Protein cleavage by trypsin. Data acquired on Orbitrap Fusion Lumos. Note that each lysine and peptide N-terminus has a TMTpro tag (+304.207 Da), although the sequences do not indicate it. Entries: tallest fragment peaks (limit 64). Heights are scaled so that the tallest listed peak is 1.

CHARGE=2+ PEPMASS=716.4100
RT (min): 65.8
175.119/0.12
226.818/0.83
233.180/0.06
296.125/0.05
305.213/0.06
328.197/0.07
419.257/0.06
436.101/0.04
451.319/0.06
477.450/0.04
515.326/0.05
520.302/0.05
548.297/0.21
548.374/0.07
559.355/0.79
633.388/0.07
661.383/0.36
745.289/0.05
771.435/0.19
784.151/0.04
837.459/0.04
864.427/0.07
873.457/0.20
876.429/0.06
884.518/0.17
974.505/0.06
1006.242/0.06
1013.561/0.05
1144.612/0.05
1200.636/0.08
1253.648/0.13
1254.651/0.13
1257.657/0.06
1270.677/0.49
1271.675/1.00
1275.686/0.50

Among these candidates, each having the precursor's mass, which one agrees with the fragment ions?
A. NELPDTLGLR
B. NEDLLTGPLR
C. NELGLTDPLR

Best fit: A
In terms of matched b and y ions, the counts are 11 for A, 6 for B and 8 for C.

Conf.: near certain
Ions assigned:
175.12 → y1
559.36 → y5
771.44 → y7
884.52 → y8
1013.56 → y9
419.26 → b1
548.30 → b2
661.38 → b3
873.46 → b5
974.51 → b6
1144.61 → b8
328.20 → y3-NH3
520.30 → a2
633.39 → a3
305.21 → tag ion